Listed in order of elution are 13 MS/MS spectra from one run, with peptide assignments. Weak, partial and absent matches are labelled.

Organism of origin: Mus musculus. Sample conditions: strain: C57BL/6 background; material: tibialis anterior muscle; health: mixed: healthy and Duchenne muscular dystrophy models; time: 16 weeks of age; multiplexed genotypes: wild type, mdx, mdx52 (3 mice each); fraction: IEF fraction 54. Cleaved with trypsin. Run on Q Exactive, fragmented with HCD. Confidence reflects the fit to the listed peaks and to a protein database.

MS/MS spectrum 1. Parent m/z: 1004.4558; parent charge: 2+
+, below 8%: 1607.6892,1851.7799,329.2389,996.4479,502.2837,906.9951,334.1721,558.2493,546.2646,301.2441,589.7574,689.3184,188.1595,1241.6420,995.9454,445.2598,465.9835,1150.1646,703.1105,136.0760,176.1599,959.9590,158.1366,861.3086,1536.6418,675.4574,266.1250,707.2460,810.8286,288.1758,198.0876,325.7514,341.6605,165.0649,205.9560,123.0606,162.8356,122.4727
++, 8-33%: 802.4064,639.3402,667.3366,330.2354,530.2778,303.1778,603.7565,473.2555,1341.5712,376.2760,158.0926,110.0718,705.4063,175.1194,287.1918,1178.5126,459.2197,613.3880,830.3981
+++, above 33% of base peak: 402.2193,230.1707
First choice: [+229.1629]-GDAGHYSC[+57.0215]EIE[+14.0157]NEAGR - 85%
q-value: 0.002; From protein: Titin (Ttn, A2ASS6); Residues: 6939-6954; Stretches of unproven order: S7-E9, N12-E13, A14-G15
What each peak is: 175.1194 (y1+); 303.1778 (y3+); 546.2646 (y5+); 689.3184 (y6+); 802.4064 (y7+); 1178.5126 (y10+); 589.7574 (y10++); 1341.5712 (y11+); 287.1918 (b1+); 402.2193 (b2+); 473.2555 (b3+); 530.2778 (b4+); 667.3366 (b5+); 830.3981 (b6+); 603.7565 (b9++); 158.0926 (y1-NH3+); 445.2598 (a3+); 502.2837 (a4+); 639.3402 (a5+); 995.9454 (parent-NH3++); 266.1250 (internal AGH); 110.0718 (imm H); 136.0760 (imm Y); 230.1707 (cleaved tag); 996.4479 (parent-NH3++ isotope)

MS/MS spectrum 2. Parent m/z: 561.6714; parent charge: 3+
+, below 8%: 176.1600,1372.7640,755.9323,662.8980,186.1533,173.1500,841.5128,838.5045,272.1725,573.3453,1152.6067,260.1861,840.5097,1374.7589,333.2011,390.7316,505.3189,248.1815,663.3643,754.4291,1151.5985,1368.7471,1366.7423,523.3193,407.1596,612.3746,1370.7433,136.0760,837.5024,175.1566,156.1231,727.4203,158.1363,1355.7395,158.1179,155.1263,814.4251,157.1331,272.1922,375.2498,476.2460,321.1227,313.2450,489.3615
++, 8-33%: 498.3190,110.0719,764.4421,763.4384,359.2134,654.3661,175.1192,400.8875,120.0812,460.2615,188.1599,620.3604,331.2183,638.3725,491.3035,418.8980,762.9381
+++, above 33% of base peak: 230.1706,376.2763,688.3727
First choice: [+229.1629]-ETLDK[+229.1629]FDK[+229.1629] - 99%
From protein: Myoglobin (Mb, P04247); Residues: 39-46; Stretches of unproven order: none
What each peak is: 376.2763 (y1+); 491.3035 (y2+); 638.3725 (y3+); 498.3190 (y4++); 612.3746 (y6++); 662.8980 (y7++); 359.2134 (b1+); 460.2615 (b2+); 573.3453 (b3+); 688.3727 (b4+); 523.3193 (b5++); 654.3661 (b7++); 620.3604 (y3-H2O+); 331.2183 (a1+); 120.0812 (imm F); 230.1706 (cleaved tag)

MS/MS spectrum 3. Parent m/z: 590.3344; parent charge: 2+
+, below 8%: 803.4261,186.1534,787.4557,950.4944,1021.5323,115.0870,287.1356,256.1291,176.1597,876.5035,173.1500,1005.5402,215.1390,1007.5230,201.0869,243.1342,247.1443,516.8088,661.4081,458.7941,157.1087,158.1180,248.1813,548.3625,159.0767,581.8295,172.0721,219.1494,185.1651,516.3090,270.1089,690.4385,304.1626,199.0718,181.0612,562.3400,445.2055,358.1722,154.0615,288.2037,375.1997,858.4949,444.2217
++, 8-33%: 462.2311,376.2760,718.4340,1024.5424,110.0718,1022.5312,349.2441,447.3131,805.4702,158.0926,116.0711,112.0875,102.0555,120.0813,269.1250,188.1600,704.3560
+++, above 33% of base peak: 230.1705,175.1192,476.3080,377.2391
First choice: [+229.1629]-FVIESAER - 99%
From protein: Myosin-binding protein C, fast-type (Mybpc2, Q5XKE0); Residues: 598-605; Stretches of unproven order: I3-E4
What each peak is: 175.1192 (y1+); 304.1626 (y2+); 375.1997 (y3+); 462.2311 (y4+); 704.3560 (y6+); 803.4261 (y7+); 377.2391 (b1+); 476.3080 (b2+); 718.4340 (b4+); 805.4702 (b5+); 876.5035 (b6+); 1005.5402 (b7+); 157.1087 (y1-H2O+); 158.0926 (y1-NH3+); 287.1356 (y2-NH3+); 358.1722 (y3-NH3+); 444.2217 (y4-H2O+); 445.2055 (y4-NH3+); 787.4557 (b5-H2O+); 858.4949 (b6-H2O+); 349.2441 (a1+); 690.4385 (a4+); 159.0767 (internal SA); 201.0869 (internal AE); 215.1390 (internal IE-CO); 243.1342 (internal IE); 102.0555 (imm E); 112.0875 (imm R-NH3); 120.0813 (imm F); 230.1705 (cleaved tag)

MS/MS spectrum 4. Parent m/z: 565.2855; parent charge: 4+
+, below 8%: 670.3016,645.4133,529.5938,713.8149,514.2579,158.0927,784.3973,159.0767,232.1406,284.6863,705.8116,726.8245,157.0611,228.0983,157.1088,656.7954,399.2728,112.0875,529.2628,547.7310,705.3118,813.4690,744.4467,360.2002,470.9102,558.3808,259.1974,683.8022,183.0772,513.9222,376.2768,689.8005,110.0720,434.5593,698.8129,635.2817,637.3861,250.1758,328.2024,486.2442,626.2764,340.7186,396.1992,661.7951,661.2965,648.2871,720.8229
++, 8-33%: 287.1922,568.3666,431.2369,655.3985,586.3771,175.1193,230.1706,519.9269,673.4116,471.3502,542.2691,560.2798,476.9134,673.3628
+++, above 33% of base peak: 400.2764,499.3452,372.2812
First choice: [+229.1629]-GLVSSASATVSTQELEAQGR with a calcium ion in place of two protons (+37.947 Da) (unlocalised) - 90%
From protein: Protein phosphatase 1 regulatory subunit 3A (Ppp1r3a, Q99MR9); Residues: 1012-1031
What each peak is: 175.1193 (y1+); 232.1406 (y2+); 360.2002 (y3+); 431.2369 (y4+); 560.2798 (y5+); 673.3628 (y6+); 287.1922 (b1+); 400.2764 (b2+); 499.3452 (b3+); 586.3771 (b4+); 673.4116 (b5+); 744.4467 (b6+); 157.1088 (y1-H2O+); 158.0927 (y1-NH3+); 542.2691 (y5-H2O+); 670.3016 (y12-NH3++); 705.8116 (y13-NH3++); 568.3666 (b4-H2O+); 655.3985 (b5-H2O+); 813.4690 (b7-H2O+); 259.1974 (a1+); 372.2812 (a2+); 471.3502 (a3+); 558.3808 (a4+); 645.4133 (a5+); 159.0767 (internal SA); 112.0875 (imm R-NH3); 230.1706 (cleaved tag)

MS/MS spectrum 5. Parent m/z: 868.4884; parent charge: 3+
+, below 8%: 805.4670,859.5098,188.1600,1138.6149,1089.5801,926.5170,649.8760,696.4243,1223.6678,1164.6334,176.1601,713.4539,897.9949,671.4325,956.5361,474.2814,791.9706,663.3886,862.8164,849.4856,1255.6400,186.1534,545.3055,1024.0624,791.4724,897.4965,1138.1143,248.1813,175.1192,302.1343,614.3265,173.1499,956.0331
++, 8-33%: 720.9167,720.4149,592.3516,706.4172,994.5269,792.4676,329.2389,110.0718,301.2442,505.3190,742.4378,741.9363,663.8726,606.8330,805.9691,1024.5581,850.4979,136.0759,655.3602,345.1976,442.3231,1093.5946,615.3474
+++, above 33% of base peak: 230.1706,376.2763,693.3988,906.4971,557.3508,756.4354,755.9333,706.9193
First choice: [+229.1629]-VLDRPGPPE[-18.0106]GPLAVSDVTSEK[+229.1629] - 85%
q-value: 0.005; From protein: Titin (Ttn, A2ASS6); Residues: 23340-23360; Stretches of unproven order: P5-G10, S15-D16
What each peak is: 376.2763 (y1+); 505.3190 (y2+); 592.3516 (y3+); 693.3988 (y4+); 792.4676 (y5+); 994.5269 (y7+); 1093.5946 (y8+); 1164.6334 (y9+); 1024.0624 (y18++); 1138.1143 (y20++); 329.2389 (b1+); 442.3231 (b2+); 557.3508 (b3+); 713.4539 (b4+); 615.3474 (b10++); 663.8726 (b11++); 720.4149 (b12++); 755.9333 (b13++); 805.4670 (b14++); 906.4971 (b16++); 956.0331 (b17++); 696.4243 (b4-NH3+); 850.4979 (b6-NH3+); 474.2814 (b7-NH3++); 606.8330 (b10-NH3++); 655.3602 (b11-NH3++); 897.4965 (b16-H2O++); 301.2442 (a1+); 862.8164 (parent-NH3+++); 302.1343 (internal VSD); 230.1706 (cleaved tag); 720.9167 (b12++ isotope); 756.4354 (b13++ isotope); 805.9691 (b14++ isotope); 897.9949 (b16-H2O++ isotope); 956.5361 (b17++ isotope); 1024.5581 (y18++ isotope); 1138.6149 (y20++ isotope)

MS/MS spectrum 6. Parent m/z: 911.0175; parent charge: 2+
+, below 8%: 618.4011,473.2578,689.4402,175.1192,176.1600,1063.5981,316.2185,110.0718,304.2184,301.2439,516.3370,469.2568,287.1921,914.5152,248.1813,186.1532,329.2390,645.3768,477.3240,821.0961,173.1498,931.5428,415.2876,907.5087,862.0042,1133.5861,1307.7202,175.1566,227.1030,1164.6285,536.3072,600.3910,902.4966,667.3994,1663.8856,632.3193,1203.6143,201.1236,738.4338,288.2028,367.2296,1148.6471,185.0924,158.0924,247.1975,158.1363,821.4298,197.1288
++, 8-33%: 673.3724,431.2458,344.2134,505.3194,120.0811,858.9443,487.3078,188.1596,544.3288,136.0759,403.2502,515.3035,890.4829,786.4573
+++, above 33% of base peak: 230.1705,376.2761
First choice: [+229.1629]-NSLELQW[+31.9898]ALEK[+229.1629] - 90%
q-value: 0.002; From protein: A-kinase anchor protein 9 (Akap9, Q70FJ1); Residues: 3107-3117; Stretches of unproven order: none
What each peak is: 376.2761 (y1+); 505.3194 (y2+); 618.4011 (y3+); 689.4402 (y4+); 907.5087 (y5+); 1148.6471 (y7+); 344.2134 (b1+); 431.2458 (b2+); 544.3288 (b3+); 673.3724 (b4+); 786.4573 (b5+); 914.5152 (b6+); 1203.6143 (b8+); 487.3078 (y2-H2O+); 600.3910 (y3-H2O+); 890.4829 (y5-NH3+); 316.2185 (a1+); 403.2502 (a2+); 516.3370 (a3+); 645.3768 (a4+); 902.4966 (parent-NH3++); 230.1705 (cleaved tag)

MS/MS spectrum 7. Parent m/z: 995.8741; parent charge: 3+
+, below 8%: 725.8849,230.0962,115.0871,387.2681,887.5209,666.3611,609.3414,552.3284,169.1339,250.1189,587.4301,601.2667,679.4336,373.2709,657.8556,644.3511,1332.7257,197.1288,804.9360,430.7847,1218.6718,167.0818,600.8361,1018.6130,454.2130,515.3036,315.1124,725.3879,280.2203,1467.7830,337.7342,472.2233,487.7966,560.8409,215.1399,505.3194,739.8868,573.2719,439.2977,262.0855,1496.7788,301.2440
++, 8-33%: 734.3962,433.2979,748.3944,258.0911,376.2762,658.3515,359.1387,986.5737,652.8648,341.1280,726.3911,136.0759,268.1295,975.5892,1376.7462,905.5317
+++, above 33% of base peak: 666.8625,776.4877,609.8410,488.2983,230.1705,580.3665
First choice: [+229.1629]-K[+229.1629]SVSDQDNYIPC[+57.0215]TLEPVFGK[+229.1629] as its M+1 isotope - 99%
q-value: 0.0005; From protein: Dysferlin (Dysf, Q9ESD7); Residues: 1620-1639; Stretches of unproven order: P11-T13
What each peak is: 376.2762 (y1+); 433.2979 (y2+); 580.3665 (y3+); 679.4336 (y4+); 776.4877 (y5+); 905.5317 (y6+); 1018.6130 (y7+); 1376.7462 (y10+); 587.4301 (b1+); 337.7342 (b2++); 387.2681 (b3++); 430.7847 (b4++); 975.5892 (b5+); 488.2983 (b5++); 552.3284 (b6++); 1218.6718 (b7+); 609.8410 (b7++); 1332.7257 (b8+); 666.8625 (b8++); 748.3944 (b9++); 804.9360 (b10++); 887.5209 (y6-H2O+); 600.8361 (b7-H2O++); 657.8556 (b8-H2O++); 658.3515 (b8-NH3++); 739.8868 (b9-NH3++); 169.1339 (internal PV-CO); 197.1288 (internal PV); 215.1399 (internal TL); 230.0962 (internal PC[+57.0215]-CO); 258.0911 (internal PC[+57.0215]); 262.0855 (internal C[+57.0215]T); 341.1280 (internal PC[+57.0215]T-H2O); 359.1387 (internal PC[+57.0215]T); 472.2233 (internal IPC[+57.0215]T); 601.2667 (internal PC[+57.0215]TLE); 136.0759 (imm Y); 230.1705 (cleaved tag)

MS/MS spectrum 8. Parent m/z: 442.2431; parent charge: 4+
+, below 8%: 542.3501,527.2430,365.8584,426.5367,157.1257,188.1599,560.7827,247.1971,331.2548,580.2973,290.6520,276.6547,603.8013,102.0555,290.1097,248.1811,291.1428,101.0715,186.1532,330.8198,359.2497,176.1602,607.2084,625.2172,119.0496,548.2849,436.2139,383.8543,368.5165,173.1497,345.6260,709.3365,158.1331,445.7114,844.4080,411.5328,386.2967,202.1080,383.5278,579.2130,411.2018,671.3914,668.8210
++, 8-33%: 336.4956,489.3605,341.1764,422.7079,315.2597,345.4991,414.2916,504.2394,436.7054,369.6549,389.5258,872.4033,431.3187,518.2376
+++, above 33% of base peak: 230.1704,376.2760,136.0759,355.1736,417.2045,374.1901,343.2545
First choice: [+229.1629]-IAQEYYLELK[+229.1629] + a calcium ion in place of two protons (+37.947 Da) (site open) - 90%
From protein: NADH dehydrogenase [ubiquinone] 1 alpha subcomplex assembly factor 4 (Ndufaf4, Q9D1H6); Residues: 136-145
What each peak is: 376.2760 (y1+); 489.3605 (y2+); 343.2545 (b1+); 414.2916 (b2+); 542.3501 (b3+); 709.3365 (b4+); 872.4033 (b5+); 359.2497 (y1-NH3+); 603.8013 (y7-H2O++); 315.2597 (a1+); 386.2967 (a2+); 844.4080 (a5+); 607.2084 (internal E[+37.9469]YYL); 101.0715 (imm Q); 102.0555 (imm E); 136.0759 (imm Y); 230.1704 (cleaved tag)

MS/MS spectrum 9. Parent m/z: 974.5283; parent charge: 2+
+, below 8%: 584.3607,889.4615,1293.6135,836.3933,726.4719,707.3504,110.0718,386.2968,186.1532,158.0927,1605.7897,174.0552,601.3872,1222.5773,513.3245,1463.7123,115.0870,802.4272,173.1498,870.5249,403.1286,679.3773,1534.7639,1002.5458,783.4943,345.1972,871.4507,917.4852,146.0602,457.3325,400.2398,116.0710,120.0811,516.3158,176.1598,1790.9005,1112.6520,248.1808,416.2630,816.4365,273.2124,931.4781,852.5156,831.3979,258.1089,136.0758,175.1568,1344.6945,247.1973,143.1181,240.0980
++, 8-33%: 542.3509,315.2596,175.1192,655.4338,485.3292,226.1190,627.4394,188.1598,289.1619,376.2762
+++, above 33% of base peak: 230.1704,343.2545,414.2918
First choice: [+229.1629]-LAAGLAGSLEEQM[+31.9898]AGLR - 90%
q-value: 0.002; From protein: Alpha-actinin-3 (Actn3, O88990); Residues: 669-685; Stretches of unproven order: L9-E10, Q12-M13, A14-L16
What each peak is: 175.1192 (y1+); 416.2630 (y4+); 707.3504 (y6+); 836.3933 (y7+); 1222.5773 (y11+); 1293.6135 (y12+); 1463.7123 (y14+); 1534.7639 (y15+); 1605.7897 (y16+); 343.2545 (b1+); 414.2918 (b2+); 485.3292 (b3+); 542.3509 (b4+); 655.4338 (b5+); 726.4719 (b6+); 783.4943 (b7+); 870.5249 (b8+); 1112.6520 (b10+); 158.0927 (y1-NH3+); 852.5156 (b8-H2O+); 315.2596 (a1+); 386.2968 (a2+); 457.3325 (a3+); 627.4394 (a5+); 240.0980 (internal EQ-H2O); 258.1089 (internal EQ); 230.1704 (cleaved tag)

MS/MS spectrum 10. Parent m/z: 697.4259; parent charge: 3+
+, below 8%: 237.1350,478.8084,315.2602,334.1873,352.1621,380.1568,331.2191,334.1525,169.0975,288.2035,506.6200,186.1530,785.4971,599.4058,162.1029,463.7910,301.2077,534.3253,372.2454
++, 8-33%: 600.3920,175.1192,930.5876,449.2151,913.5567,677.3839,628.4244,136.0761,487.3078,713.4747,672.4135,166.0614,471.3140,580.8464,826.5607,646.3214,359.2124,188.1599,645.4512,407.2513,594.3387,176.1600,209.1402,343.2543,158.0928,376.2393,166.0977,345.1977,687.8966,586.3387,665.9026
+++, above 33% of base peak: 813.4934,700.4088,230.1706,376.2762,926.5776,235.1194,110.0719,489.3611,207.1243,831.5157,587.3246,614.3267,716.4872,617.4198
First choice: [+229.1629]-EK[+100.0160]LILPHVDVQLK[+229.1629] - 90%
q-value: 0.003; From protein: Isocitrate dehydrogenase [NADP], mitochondrial (Idh2, P54071); Residues: 68-80; Stretches of unproven order: none
What each peak is: 376.2762 (y1+); 489.3611 (y2+); 617.4198 (y3+); 716.4872 (y4+); 831.5157 (y5+); 930.5876 (y6+); 534.3253 (y7++); 359.2124 (b1+); 587.3246 (b2+); 700.4088 (b3+); 813.4934 (b4+); 407.2513 (b4++); 926.5776 (b5+); 463.7910 (b5++); 580.8464 (b7++); 687.8966 (b9++); 599.4058 (y3-H2O+); 600.3920 (y3-NH3+); 913.5567 (y6-NH3+); 331.2191 (a1+); 672.4135 (a3+); 785.4971 (a4+); 207.1243 (internal PH-CO); 209.1402 (internal HV-CO); 235.1194 (internal PH); 237.1350 (internal HV); 334.1873 (internal PHV); 352.1621 (internal HVD); 449.2151 (internal PHVD); 110.0719 (imm H); 230.1706 (cleaved tag)

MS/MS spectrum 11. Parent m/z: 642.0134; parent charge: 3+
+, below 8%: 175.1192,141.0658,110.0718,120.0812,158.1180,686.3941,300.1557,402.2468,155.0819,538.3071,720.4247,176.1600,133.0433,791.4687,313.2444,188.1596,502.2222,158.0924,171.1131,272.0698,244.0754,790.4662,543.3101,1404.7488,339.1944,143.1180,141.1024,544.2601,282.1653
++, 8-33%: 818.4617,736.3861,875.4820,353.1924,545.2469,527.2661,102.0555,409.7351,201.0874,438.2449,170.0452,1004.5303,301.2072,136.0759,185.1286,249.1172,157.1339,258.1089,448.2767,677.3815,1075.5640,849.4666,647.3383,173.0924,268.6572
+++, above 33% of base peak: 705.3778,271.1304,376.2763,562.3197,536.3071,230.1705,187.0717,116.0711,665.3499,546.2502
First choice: [+229.1629]-AFNE[+14.0157]LGEALAEC[+57.0215]K[+229.1629] - 90%
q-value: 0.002; From protein: Myosin-binding protein C, fast-type (Mybpc2, Q5XKE0); Residues: 1117-1129; Stretches of unproven order: none
What each peak is: 376.2763 (y1+); 536.3071 (y2+); 268.6572 (y2++); 665.3499 (y3+); 736.3861 (y4+); 849.4666 (y5+); 301.2072 (b1+); 448.2767 (b2+); 562.3197 (b3+); 705.3778 (b4+); 818.4617 (b5+); 875.4820 (b6+); 1004.5303 (b7+); 1075.5640 (b8+); 647.3383 (y3-H2O+); 677.3815 (a4+); 790.4662 (a5+); 143.1180 (internal LG-CO); 157.1339 (internal AL-CO); 171.1131 (internal LG); 173.0924 (internal EA-CO); 185.1286 (internal AL); 187.0717 (internal GE); 201.0874 (internal EA); 258.1089 (internal NE[+14.0157]); 300.1557 (internal LGE); 102.0555 (imm E); 120.0812 (imm F); 133.0433 (imm C(cam)); 230.1705 (cleaved tag)

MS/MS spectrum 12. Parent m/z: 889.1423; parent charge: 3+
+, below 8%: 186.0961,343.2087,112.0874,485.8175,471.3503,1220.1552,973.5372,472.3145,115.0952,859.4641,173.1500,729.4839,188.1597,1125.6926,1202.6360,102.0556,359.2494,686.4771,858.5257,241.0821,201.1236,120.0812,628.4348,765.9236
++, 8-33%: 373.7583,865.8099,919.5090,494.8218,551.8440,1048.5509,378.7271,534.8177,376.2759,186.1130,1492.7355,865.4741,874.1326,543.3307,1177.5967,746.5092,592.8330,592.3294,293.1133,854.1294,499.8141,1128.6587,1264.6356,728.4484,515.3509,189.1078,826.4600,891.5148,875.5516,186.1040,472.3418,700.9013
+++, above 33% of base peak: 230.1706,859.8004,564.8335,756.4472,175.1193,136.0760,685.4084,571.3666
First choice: [+229.1629]-LK[+100.0160]NAYEESLEHLETFK[+229.1629]R - 90%
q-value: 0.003; Stretches of unproven order: L1-K2, L9-K16
What each peak is: 175.1193 (y1+); 571.3666 (b2+); 685.4084 (b3+); 343.2087 (b3++); 756.4472 (b4+); 378.7271 (b4++); 919.5090 (b5+); 1048.5509 (b6+); 1177.5967 (b7+); 1264.6356 (b8+); 515.3509 (y2-NH3+); 728.4484 (a4+); 891.5148 (a5+); 102.0556 (imm E); 112.0874 (imm R-NH3); 120.0812 (imm F); 136.0760 (imm Y); 230.1706 (cleaved tag)

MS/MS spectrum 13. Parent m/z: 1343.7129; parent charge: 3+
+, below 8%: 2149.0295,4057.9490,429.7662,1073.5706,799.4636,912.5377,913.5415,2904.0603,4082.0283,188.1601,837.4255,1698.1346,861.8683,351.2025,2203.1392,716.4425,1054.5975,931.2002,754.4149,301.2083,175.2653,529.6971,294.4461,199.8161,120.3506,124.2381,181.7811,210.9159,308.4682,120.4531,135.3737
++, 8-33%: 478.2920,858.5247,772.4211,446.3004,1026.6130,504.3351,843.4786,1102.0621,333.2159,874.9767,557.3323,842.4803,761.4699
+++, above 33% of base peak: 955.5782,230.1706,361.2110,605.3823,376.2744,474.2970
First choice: [+229.1629]-MIM[+15.9949]TN[+0.9840]PIATGK[+229.1629]DPTFDTITYEWAPPGVTQK[+229.1629] as its M+1 isotope - 60%; or [+229.1629]-MIM[+15.9949]TNPIATGK[+229.1629]DPTFDTITYEWAPPGVTQK[+229.1629] as its M+2 isotope - 20%; or [+229.1629]-MIMTNPIATGK[+229.1629]DPTFDTITYEW[+15.9949]APPGVTQK[+229.1629] as its M+2 isotope - 10%
From protein: LIM and cysteine-rich domains protein 1 (Lmcd1, Q8VEE1); Residues: 99-128
What each peak is (best match): 376.2744 (y1+); 504.3351 (y2+); 605.3823 (y3+); 761.4699 (y5+); 858.5247 (y6+); 429.7662 (y6++); 955.5782 (y7+); 478.2920 (y7++); 1026.6130 (y8+); 361.2110 (b1+); 474.2970 (b2+); 874.9767 (b12++); 557.3323 (b3-CH4SO+); 333.2159 (a1+); 446.3004 (a2+); 351.2025 (internal PPGV); 230.1706 (cleaved tag)